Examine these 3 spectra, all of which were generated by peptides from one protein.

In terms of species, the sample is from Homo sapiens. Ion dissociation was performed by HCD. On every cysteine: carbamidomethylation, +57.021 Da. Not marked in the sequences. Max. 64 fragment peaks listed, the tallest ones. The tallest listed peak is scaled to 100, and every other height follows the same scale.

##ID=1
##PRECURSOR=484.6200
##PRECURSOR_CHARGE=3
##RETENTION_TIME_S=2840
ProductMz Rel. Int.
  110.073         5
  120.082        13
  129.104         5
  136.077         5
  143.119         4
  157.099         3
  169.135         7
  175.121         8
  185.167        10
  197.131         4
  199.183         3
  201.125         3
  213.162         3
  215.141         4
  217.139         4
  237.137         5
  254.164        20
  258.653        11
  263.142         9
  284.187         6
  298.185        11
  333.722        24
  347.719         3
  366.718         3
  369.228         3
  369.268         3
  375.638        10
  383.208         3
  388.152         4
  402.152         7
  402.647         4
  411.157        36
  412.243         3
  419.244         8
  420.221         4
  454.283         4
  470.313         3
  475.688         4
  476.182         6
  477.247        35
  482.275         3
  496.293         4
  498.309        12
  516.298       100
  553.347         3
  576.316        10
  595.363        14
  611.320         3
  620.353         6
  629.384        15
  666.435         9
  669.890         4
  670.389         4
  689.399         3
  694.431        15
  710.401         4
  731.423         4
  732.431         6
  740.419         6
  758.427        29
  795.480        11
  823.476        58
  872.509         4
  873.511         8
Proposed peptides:
1. LVREPVEIPRPF | 0.99
Explained peaks: y4 (516.298), b7 (823.476), y6 (758.427), internal PR (254.164), y5 (629.384), b6 (694.431), b5 (595.363), Imm-F (120.082), b4 (498.309), b5^2 (298.185), a7 (795.480), y4^2 (258.653), a2 (185.167), a6 (666.435), y2 (263.142), y3 (419.244), internal PV-CO (169.135), y6-H2O (740.419), y10^2 (620.353), y11^2 13C (670.389), internal PV (197.131), y11^2 (669.890), internal EIPR (496.293), internal VREP (482.275), internal REP (383.208), b2 (213.162), b7^2 (412.243), a4 (470.313), b6^2 (347.719), b3 (369.268)

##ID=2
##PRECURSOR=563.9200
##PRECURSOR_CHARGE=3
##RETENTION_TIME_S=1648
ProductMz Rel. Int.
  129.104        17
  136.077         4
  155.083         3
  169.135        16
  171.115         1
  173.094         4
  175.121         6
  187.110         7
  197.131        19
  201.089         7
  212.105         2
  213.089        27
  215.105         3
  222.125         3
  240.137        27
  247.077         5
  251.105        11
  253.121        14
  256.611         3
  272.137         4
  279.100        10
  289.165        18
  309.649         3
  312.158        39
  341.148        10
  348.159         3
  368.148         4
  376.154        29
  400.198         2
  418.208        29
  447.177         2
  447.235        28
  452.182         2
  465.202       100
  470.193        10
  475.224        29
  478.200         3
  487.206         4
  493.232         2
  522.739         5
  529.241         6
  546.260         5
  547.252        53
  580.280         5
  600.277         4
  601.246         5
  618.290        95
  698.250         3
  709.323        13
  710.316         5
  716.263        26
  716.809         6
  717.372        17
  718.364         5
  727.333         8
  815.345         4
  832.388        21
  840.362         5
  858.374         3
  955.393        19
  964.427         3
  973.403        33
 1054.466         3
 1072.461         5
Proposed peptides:
1. EKPGGEEMDVAEENR | 0.99
Explained peaks: y5 (618.290), y4 (547.252), b9 (973.403), y3 (418.208), b2-H2O (240.137), y7 (832.388), b9-H2O (955.393), y2 (289.165), b7-H2O (709.323), internal PGGEE (470.193), internal PGGE (341.148), b7 (727.333), internal AE (201.089), internal DV-CO (187.110), y4-H2O (529.241), y13^2 (716.809), y1 (175.121), b8-H2O (840.362), internal MD (247.077), b6-H2O (580.280), internal AE-CO (173.094), b9^2 (487.206), y5-H2O (600.277), y2-NH3 (272.137), b10-H2O (1054.466), y5^2 (309.649), b9-H2O^2 (478.200), internal PG (155.083), internal DV (215.105), b8 (858.374), y3-H2O (400.198), internal PGG (212.105), internal VA (171.115)

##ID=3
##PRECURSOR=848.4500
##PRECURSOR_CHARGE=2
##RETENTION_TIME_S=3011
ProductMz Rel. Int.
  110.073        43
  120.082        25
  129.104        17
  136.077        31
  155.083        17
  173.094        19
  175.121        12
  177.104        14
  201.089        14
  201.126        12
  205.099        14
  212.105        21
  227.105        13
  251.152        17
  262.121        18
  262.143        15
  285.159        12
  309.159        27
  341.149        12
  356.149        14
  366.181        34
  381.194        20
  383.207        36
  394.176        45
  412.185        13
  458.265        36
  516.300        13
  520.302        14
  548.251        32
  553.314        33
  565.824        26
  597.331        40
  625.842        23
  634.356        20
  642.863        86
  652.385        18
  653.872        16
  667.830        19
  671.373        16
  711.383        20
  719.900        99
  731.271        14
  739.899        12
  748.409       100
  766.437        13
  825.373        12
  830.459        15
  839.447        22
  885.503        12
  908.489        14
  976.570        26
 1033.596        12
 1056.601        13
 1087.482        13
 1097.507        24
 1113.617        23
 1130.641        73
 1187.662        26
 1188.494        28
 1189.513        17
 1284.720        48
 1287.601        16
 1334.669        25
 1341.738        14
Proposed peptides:
1. EAGPGPGPGPLNVGLHLN | 0.99
Explained peaks: y16^2 (748.409), y15^2 (719.900), y13^2 (642.863), y11 (1130.641), y13 (1284.720), b5-H2O (394.176), Imm-H (110.073), y3 (383.207), y3-NH3 (366.181), y5 (553.314), b7-H2O (548.251), internal GPGP (309.159), y11^2 (565.824), y9 (976.570), y12 (1187.662), y11-NH3 (1113.617), prec-H2O^2 (839.447), internal GPG (212.105), y15-NH3^2 (711.383), a2 (173.094), y6 (652.385), internal GP (155.083), internal LH (251.152), y14^2 (671.373), b2 (201.089), y14 (1341.738), b5 (412.185), y10 (1033.596), y16-NH3^2 (739.899)

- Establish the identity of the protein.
  Testis-specific Y-encoded-like protein 6 (TSPYL6, Q8N831).

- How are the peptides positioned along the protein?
  EKPGGEEMDVAEENR (164-178), EAGPGPGPGPLNVGLHLN (186-203), LVREPVEIPRPF (394-405).

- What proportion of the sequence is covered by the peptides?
  Coverage = 45/410 residues = 11%.